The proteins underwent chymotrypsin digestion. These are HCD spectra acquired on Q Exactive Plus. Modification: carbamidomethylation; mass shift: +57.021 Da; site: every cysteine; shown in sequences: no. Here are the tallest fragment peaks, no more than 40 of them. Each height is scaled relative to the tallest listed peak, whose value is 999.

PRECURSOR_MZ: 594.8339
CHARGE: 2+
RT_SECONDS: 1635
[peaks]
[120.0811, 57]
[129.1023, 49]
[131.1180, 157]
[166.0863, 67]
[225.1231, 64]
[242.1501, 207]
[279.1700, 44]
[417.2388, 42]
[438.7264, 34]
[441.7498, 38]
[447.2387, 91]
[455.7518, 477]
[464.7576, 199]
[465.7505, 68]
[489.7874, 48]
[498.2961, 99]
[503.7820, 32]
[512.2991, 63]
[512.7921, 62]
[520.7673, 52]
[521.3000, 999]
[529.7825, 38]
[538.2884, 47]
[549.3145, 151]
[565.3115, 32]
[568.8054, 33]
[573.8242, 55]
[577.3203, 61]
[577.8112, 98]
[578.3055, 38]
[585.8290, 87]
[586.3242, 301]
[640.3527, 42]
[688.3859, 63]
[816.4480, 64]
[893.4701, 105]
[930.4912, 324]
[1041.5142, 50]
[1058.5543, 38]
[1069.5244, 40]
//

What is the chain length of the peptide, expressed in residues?
Residues: 10.

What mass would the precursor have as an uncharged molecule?
First m/z − 1.00728, then × 2: 1187.653 Da.

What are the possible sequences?
LQNQRGGRIF
Certainty: very high

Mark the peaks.
120.08 imm F, 166.09 y1, 225.12 b2-NH3, 242.15 b2, 279.17 y2, 417.24 y7++, 447.24 b8-NH3++, 455.75 b8++, 465.75 y8-NH3++, 503.78 b9-NH3++, 512.30 b9++, 529.78 y9-NH3++, 538.29 y9++, 549.31 y5, 585.83 precursor-H2O++, 586.32 precursor-NH3++, 640.35 b5, 688.39 y6-NH3, 816.45 y7-NH3, 893.47 b8-NH3, 930.49 y8-NH3, 1058.55 y9-NH3